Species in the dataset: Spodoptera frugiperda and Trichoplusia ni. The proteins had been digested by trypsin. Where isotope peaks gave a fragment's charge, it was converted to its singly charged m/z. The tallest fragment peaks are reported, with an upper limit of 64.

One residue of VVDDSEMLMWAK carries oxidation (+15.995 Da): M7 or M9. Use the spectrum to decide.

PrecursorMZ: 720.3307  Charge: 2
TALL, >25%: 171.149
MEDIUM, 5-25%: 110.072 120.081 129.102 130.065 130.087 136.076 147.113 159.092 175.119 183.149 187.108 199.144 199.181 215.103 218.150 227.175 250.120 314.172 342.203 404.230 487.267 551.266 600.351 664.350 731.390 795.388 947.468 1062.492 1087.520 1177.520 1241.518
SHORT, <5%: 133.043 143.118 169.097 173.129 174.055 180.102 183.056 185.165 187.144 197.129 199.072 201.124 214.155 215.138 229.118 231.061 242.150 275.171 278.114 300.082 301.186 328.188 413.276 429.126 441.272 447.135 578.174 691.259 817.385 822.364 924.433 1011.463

site: M9 | peptide: VVDDSEMLM[Oxidation]WAK. M9 accounts for y4 at 551.266 and y5 at 664.350, which M7 cannot do.

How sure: very high, 99%
Explained peaks: 129.102 is y1-18, 130.087 is y1-17, 147.113 is y1, 159.092 is W immonium, 171.149 is a2, 187.108 is internal VD-28, 199.144 is b2, 201.124 is y2-17, 215.103 is internal VD, 218.150 is y2, 231.061 is internal DD, 314.172 is b3, 404.230 is y3, 447.135 is internal DDSE, 487.267 is y4-64, 551.266 is y4, 600.351 is y5-64, 664.350 is y5, 731.390 is y6-64, 795.388 is y6, 924.433 is y7, 947.468 is y8-64, 1011.463 is y8, 1062.492 is y9-64, 1177.520 is y10-64, 1241.518 is y10